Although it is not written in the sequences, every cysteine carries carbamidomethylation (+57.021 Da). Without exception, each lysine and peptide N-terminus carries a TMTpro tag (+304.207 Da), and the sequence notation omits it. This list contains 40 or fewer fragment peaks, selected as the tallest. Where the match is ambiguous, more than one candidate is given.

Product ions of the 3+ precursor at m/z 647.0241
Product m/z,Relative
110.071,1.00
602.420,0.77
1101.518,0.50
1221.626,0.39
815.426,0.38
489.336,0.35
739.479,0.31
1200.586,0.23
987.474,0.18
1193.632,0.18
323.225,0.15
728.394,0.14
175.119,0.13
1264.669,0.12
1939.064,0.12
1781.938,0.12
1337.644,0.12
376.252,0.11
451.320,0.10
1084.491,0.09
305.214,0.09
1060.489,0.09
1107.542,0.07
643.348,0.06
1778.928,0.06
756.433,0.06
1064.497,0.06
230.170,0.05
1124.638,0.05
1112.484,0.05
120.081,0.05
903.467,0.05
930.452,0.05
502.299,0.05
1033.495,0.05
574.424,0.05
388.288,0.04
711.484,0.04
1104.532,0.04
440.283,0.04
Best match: AIIHVNGDSPEEVVR
Assignment confidence: 0.99
Modified residues: only the fixed ones
Molecular formula: C78[13C]7H140N22[15N]2O27
Calculated monoisotopic mass: 1938.0495 Da
Error: +0.5 ppm
Explained intensity: 72%
Backbone bonds with an ion: 11 of 14
Order taken from the database: P10-E11, E12-V14
Fragment assignments: 110.071 imm H; 175.119 y1; 305.214 tag ion; 376.252 b1; 489.336 b2; 502.299 y4; 574.424 a3; 602.420 b3; 711.484 a4; 728.394 y6; 739.479 b4; 815.426 y7; 930.452 y8; 987.474 y9; 1084.491 y10-17; 1101.518 y10; 1124.638 b8; 1200.586 y11; 1337.644 y12; 1939.064 p

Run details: The biological source of the sample is Rattus norvegicus. Conditions of this sample: material: hippocampus; time: aged (70 weeks old at start); tmt mix: ethanol gavage and water gavage rats; fraction: 20. Proteolytic enzyme: trypsin. Spectra from Q Exactive HF.